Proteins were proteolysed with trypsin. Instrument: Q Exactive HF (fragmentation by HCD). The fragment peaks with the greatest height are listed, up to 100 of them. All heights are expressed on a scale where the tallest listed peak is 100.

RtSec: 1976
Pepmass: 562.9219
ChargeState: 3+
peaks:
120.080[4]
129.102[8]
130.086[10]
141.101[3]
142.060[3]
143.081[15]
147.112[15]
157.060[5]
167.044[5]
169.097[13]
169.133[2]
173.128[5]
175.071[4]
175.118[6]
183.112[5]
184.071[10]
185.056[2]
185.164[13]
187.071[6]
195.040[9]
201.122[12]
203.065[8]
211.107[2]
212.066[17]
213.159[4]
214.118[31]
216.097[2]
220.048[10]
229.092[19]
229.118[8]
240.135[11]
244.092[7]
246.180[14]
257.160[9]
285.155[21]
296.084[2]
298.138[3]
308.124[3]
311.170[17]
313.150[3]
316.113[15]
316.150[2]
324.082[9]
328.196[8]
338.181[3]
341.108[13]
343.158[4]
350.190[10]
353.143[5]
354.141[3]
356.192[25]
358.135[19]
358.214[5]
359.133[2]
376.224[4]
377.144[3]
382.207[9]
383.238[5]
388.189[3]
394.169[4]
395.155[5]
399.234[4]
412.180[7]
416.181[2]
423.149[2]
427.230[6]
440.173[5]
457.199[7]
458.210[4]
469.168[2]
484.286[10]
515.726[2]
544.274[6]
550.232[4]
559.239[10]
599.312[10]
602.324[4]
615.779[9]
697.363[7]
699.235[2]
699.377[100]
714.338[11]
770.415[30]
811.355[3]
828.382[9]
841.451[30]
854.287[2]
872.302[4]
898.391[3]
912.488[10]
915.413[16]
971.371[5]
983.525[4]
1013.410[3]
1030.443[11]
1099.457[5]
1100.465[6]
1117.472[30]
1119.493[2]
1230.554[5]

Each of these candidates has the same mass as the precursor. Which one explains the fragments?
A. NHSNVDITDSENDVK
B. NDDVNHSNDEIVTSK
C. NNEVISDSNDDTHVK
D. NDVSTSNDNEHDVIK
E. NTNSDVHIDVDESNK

It's C: NNEVISDSNDDTHVK. How many b and y ions match? 2 for A, 1 for B, 18 for C, 2 for D and 2 for E.

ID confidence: 99%
Identified fragments:
mz,ion
1117.472,y10
358.135,b3
229.092,b2
212.066,b2-NH3
915.413,y8
147.112,y1
246.180,y2
341.108,b3-NH3
714.338,y6
1030.443,y9
599.312,y5
484.286,y4
130.086,y1-NH3
559.239,y10++
615.779,y11++
828.382,y7
129.102,y1-H2O
457.199,b4
1100.465,y10-H2O isotope
1099.457,y10-H2O
440.173,b4-NH3
1230.554,y11
383.238,y3
458.210,y8++
343.158,NEV internal
550.232,y10-H2O++
298.138,ISD-H2O internal
1013.410,y9-NH3
898.391,y8-NH3
811.355,y7-NH3
354.141,DTH internal
338.181,THV internal
515.726,y9++
469.168,DDTH internal
316.150,ISD internal